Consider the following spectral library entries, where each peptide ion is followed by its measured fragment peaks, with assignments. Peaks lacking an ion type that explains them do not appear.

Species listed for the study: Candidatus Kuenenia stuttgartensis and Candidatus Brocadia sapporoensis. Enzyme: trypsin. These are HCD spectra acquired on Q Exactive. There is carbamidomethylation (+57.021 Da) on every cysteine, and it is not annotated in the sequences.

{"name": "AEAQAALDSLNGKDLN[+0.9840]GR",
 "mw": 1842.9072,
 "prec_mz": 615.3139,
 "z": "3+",
 "peak_list": [[143.082,7,"internal-AA"],[157.134,15,"internal-AL-CO"],[158.094,9,"y1-NH3"],[172.108,8,"internal-AQ-CO"],[173.093,70,"a2"],[173.129,12,"internal-SL-CO"],[175.120,22,"y1"],[183.077,19,"b2-H2O"],[185.129,10,"internal-AL"],[200.104,39,"internal-AQ"],[201.088,84,"b2"],[201.124,13,"internal-SL"],[229.119,9,"internal-LD"],[232.141,100,"y2"],[254.115,9,"b3-H2O"],[256.166,8,"internal-AAL"],[271.141,21,"internal-AQA"],[272.123,14,"b3"],[298.142,9,"internal-LDS-H2O"],[300.156,7,"internal-ALD"],[316.152,8,"internal-LDS"],[347.170,24,"y3"],[437.723,7,"y8^2"],[460.253,34,"y4"],[529.269,6,"y10-NH3^2"],[537.782,16,"y10^2"],[575.281,14,"y5"],[595.296,16,"y11^2"],[651.838,11,"y12^2"],[687.359,14,"y13^2"],[722.878,15,"y14^2"],[760.399,22,"y7"],[874.442,26,"y8"],[987.524,7,"y9"],[1074.557,13,"y10"],[1189.583,16,"y11"]]}
Probability: 99%